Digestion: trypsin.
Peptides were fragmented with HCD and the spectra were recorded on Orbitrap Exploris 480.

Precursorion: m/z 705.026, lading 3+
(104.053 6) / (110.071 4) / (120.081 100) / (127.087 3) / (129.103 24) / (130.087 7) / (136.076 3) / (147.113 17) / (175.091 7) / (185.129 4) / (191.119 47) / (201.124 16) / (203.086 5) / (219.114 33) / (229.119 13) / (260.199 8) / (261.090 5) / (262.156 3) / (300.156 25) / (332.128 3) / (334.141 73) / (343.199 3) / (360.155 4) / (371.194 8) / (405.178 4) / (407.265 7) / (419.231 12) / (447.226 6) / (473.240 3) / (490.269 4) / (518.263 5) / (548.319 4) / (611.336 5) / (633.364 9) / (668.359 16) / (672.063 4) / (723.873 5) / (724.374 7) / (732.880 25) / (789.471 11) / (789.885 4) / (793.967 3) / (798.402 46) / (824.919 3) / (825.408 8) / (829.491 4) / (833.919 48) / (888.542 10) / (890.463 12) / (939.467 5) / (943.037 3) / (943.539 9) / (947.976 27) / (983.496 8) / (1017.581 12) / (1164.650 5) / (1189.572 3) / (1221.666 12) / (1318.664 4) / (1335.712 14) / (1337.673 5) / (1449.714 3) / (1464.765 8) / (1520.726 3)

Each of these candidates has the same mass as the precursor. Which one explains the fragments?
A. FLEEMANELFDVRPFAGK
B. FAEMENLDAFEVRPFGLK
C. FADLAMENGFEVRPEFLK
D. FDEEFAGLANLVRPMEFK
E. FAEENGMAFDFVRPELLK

Choice C (FADLAMENGFEVRPEFLK). For the b and y ions, the match counts are 2 for A, 5 for B, 23 for C, 2 for D and 5 for E.

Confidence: 99%
Assignments: y1 at 147.113 | y2 at 260.199 | y3 at 407.265 | y5 at 633.364 | y6 at 789.471 | y7 at 888.542 | y8 at 1017.581 | y9 at 1164.650 | y10 at 1221.666 | y10(2+) at 611.336 | y11 at 1335.712 | y11(2+) at 668.359 | y12 at 1464.765 | y12(2+) at 732.880 | y13(2+) at 798.402 | y14(2+) at 833.919 | y15(2+) at 890.463 | y16(2+) at 947.976 | y17(2+) at 983.496 | b2 at 219.114 | b3 at 334.141 | b4 at 447.226 | b5 at 518.263 | y1-H2O at 129.103 | y1-NH3 at 130.087 | y12-H2O(2+) at 723.873 | y12-NH3(2+) at 724.374 | y13-NH3(2+) at 789.885 | y14-H2O(2+) at 824.919 | y14-NH3(2+) at 825.408 | y16-NH3(2+) at 939.467 | a2 at 191.119 | a4 at 419.231 | a5 at 490.269 | internal AM-CO at 175.091 | internal LA at 185.129 | internal DL-CO at 201.124 | internal AM at 203.086 | internal DL at 229.119 | internal ME at 261.090 | internal ADL at 300.156 | internal AME at 332.128 | internal ADLA at 371.194 | Imm-M at 104.053 | Imm-F at 120.081